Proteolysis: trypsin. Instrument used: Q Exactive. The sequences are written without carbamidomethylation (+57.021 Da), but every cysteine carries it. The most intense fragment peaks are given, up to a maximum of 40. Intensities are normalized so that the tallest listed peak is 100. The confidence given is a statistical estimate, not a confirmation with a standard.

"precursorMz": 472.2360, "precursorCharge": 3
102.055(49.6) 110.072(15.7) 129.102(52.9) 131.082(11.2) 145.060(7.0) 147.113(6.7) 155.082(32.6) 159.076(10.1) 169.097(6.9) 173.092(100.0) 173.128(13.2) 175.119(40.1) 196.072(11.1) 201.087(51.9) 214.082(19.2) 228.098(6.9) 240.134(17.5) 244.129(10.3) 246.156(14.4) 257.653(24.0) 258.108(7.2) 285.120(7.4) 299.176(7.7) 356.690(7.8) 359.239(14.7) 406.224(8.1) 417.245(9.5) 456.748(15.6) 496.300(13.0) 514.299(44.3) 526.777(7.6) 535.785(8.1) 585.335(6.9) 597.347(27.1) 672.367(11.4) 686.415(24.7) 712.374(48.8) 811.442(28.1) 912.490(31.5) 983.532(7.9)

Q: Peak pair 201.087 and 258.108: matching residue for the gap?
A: gap=57.021; residue=glycine (G); residue mass=57.021

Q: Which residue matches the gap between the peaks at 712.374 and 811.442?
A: Between the peaks lies a gap of 99.068, matching valine (V), for which the residue mass is 99.068.

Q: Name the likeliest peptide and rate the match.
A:
* AEGSSATVDTHIAR (confidence 99%)

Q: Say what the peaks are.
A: y1 at 175.119, y2 at 246.156, y3 at 359.239, y4 at 496.300, y5 at 597.347, y5^2 at 299.176, y6 at 712.374, y6^2 at 356.690, y7 at 811.442, y7^2 at 406.224, y8 at 912.490, y8^2 at 456.748, y9 at 983.532, y10^2 at 535.785, b2 at 201.087, b3 at 258.108, y10-H2O^2 at 526.777, a2 at 173.092, internal SA-CO at 131.082, internal GS at 145.060, internal SA at 159.076, immonium E at 102.055, immonium H at 110.072

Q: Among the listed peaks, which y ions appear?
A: y1, y2, y3, y4, y5, y6, y7, y8, y9 and y10.